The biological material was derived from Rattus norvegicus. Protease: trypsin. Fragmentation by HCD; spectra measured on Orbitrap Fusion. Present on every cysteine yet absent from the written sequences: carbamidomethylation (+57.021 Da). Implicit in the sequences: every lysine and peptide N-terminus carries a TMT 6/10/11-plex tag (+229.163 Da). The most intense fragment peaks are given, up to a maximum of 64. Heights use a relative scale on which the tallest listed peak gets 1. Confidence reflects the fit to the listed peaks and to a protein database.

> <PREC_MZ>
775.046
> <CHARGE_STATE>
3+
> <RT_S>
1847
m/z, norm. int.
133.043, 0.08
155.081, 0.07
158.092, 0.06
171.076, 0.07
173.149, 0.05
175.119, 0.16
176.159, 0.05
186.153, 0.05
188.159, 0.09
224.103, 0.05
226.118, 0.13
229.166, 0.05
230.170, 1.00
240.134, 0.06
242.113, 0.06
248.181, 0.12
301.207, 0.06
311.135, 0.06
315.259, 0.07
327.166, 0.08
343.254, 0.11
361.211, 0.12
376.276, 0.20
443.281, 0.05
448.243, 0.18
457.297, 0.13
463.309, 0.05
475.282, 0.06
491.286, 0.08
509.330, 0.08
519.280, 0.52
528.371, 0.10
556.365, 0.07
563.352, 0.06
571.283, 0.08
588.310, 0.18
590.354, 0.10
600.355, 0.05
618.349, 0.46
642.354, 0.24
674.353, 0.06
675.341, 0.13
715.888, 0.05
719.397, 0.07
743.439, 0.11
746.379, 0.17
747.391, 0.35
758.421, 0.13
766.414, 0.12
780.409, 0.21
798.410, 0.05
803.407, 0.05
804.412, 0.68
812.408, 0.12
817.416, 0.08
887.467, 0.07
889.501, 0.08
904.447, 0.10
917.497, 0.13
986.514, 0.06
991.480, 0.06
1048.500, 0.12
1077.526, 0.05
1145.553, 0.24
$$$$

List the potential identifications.
MSAVEGICTPGSSAASPQTSR - near certain, 99%

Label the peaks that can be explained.
| m/z | ion |
|---|---|
| 133.043 | C(cam) immonium |
| 155.081 | int PG |
| 158.092 | y1-NH3 |
| 175.119 | y1 |
| 224.103 | int PGS-H2O |
| 226.118 | int PQ |
| 230.170 | tag ion |
| 242.113 | int PGS |
| 327.166 | int PQT |
| 361.211 | b1 |
| 448.243 | b2 |
| 491.286 | a3 |
| 519.280 | b3 |
| 571.283 | y5-NH3 |
| 588.310 | y5 |
| 590.354 | a4 |
| 618.349 | b4 |
| 675.341 | y6 |
| 719.397 | a5 |
| 746.379 | y7 |
| 747.391 | b5 |
| 804.412 | b6 |
| 817.416 | y8 |
| 889.501 | a7 |
| 904.447 | y9 |
| 917.497 | b7 |
| 991.480 | y10 |
| 1048.500 | y11 |
| 1077.526 | b8 |
| 1145.553 | y12 |